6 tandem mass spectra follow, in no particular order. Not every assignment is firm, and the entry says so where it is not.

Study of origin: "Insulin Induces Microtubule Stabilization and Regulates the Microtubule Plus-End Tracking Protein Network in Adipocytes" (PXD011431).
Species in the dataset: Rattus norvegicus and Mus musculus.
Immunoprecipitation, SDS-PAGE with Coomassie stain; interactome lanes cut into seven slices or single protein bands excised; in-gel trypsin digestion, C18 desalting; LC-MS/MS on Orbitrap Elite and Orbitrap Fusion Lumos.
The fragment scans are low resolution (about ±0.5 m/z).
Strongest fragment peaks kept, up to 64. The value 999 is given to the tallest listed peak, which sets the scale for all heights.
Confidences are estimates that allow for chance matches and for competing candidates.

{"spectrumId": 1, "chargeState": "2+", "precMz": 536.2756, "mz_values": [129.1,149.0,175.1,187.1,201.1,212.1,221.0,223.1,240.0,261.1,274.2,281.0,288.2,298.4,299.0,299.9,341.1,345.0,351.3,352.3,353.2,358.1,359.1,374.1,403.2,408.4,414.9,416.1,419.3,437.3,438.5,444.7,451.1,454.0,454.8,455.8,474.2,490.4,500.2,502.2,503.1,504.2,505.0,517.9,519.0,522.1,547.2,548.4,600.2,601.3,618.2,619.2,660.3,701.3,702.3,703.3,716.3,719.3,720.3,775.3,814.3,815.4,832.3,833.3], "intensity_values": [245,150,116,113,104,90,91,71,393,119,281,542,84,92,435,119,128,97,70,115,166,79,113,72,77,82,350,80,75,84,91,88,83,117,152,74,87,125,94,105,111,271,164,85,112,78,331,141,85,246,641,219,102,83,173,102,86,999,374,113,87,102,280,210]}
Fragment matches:
ion	m/z
y1 +R	175.1
y2 +V	274.2
y3 +E	403.2
y4 +T	504.2
y5 +N	618.2
y6 +T	719.3
y7 +L	832.3
b2 +[-17.0265]-QQ	240.0
b3 +L	353.2
y5-H2O	600.2
y5-NH3	601.3
y6-NH3	702.3
y6-H2O^2+	351.3
y7-NH3	815.4
b2-NH3	223.1
a2	212.1
y5 13C	619.2
y6-NH3 13C	703.3
y6 13C	720.3
Ranked matches:
- [-17.0265]-QQLTNTEVR, 99%
Modified residues: ammonia loss on the N-terminus; Chemical formula: C44H74N14O17; Calculated monoisotopic mass: 1070.5356 Da

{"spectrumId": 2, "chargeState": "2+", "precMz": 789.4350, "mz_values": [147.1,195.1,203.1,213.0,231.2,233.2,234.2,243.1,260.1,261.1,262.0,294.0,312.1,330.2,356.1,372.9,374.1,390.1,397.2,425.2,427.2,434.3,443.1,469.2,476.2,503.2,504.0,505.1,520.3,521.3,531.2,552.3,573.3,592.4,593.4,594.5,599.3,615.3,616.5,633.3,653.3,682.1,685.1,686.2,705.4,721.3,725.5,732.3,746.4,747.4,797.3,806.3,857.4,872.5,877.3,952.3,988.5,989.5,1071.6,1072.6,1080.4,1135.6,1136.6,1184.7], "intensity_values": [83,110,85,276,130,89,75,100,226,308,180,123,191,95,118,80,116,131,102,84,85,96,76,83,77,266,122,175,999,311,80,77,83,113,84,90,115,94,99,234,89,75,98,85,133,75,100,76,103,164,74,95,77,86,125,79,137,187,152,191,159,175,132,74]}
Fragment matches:
ion	m/z
y1 +K	147.1
y2 +I	260.1
y4 +PY	520.3
y5 +L	633.3
y6 +I	746.4
y8 +NQ	988.5
y9 +M[+15.9949]	1135.6
b2 +ET	231.2
b3 +V	330.2
b4 +I	443.1
y2-NH3	243.1
y4-NH3	503.2
y5-H2O	615.3
y7-NH3	857.4
b2-H2O	213.0
b3-H2O	312.1
b4-H2O	425.2
a2	203.1
y4-NH3 13C	504.0
y4 13C	521.3
y9 13C	1136.6
Ranked matches:
- ETVIM[+15.9949]NQILPYIK, 99%
Modified residues: oxidation on M5; Chemical formula: C72H120N16O21S; Calculated monoisotopic mass: 1576.8535 Da

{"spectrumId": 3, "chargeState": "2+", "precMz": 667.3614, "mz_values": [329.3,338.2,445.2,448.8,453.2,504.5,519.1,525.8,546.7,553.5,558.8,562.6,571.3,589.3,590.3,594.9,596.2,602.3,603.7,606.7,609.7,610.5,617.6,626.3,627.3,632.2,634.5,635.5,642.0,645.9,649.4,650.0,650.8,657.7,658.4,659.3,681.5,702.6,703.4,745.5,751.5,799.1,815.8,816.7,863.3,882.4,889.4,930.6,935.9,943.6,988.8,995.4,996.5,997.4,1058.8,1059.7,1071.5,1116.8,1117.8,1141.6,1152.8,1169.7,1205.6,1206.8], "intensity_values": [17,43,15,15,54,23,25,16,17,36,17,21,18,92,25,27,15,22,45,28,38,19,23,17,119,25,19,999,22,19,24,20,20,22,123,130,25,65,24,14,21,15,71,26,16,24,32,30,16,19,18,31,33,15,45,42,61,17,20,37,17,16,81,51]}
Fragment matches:
ion	m/z
y6	589.3
y7 +L	702.6
y9 +DL	930.6
y11 +GA	1058.8
y12 +M[+15.9949]	1205.6
b9	889.4
prec-H2O^2+	658.4
prec-NH3^2+	659.3
y6 13C	590.3
y7 13C	703.4
y12 13C	1206.8
Ranked matches:
- KM[+15.9949]GADLLGSVQAK, 99%
Modified residues: oxidation on M2; Chemical formula: C56H100N16O19S; Calculated monoisotopic mass: 1332.7071 Da

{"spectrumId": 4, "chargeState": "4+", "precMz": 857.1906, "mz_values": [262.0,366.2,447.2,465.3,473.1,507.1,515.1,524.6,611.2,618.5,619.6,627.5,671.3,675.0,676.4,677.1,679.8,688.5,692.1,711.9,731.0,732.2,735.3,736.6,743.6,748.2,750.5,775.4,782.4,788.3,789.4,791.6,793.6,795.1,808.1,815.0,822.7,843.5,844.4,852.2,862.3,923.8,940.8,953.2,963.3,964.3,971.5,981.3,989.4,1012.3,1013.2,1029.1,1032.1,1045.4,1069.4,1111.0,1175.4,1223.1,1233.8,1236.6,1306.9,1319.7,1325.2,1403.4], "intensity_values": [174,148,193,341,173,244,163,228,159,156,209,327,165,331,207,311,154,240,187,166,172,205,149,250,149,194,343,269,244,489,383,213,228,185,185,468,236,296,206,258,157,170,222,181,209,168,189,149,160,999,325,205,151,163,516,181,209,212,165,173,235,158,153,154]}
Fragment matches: none made
Ranked matches: no reliable match

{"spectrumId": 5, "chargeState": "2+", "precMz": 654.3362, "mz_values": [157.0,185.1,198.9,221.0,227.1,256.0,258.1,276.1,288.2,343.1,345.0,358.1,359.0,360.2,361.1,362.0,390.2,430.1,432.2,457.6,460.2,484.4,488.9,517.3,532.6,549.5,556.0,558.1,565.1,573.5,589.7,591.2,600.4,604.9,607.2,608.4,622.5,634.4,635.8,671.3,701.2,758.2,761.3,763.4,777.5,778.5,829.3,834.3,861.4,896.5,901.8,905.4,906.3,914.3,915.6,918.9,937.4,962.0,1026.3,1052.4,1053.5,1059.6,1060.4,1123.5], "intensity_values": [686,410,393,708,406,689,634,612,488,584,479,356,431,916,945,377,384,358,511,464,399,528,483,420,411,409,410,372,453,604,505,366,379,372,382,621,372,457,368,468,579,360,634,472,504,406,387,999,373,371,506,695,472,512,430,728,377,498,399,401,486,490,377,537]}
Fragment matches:
ion	m/z
y2 +EK	276.1
y4 +AI	460.2
y5 +F	607.2
y8 +GGL	834.3
y9 +A	905.4
y10 +M[+15.9949]	1052.4
y11 +A	1123.5
b2 +SP	185.1
b3 +A	256.0
b8	701.2
a2	157.0
y9 13C	906.3
Ranked matches:
- SPAM[+15.9949]AGGLFAIEK, 99%
Modified residues: oxidation on M4; Chemical formula: C58H94N14O18S; Calculated monoisotopic mass: 1306.6591 Da

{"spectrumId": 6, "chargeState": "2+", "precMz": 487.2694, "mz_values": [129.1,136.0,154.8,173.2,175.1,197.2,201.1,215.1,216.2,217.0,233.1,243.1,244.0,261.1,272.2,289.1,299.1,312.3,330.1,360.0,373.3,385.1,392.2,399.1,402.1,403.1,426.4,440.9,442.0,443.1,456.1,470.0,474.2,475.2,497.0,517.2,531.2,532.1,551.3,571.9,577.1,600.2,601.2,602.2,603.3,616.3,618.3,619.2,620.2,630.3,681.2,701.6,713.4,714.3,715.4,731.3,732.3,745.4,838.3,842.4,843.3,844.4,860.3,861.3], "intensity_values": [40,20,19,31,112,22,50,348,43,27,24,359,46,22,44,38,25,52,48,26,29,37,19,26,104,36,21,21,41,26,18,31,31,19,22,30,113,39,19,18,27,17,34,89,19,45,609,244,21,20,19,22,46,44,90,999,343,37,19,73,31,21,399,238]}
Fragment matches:
ion	m/z
y1 +R	175.1
y3 +EV	403.1
y4 +A	474.2
y6 +SK[+42.0106]	731.3
y7 +E	860.3
b2 +LE	243.1
b3 +S	330.1
y3-H2O	385.1
y6-H2O	713.4
y7-H2O	842.4
a2	215.1
y6 13C	732.3
y7 13C	861.3
Ranked matches:
- LESK[+42.0106]AEVR, 99%
Modified residues: acetylation on K4; Chemical formula: C41H72N12O15; Calculated monoisotopic mass: 972.5240 Da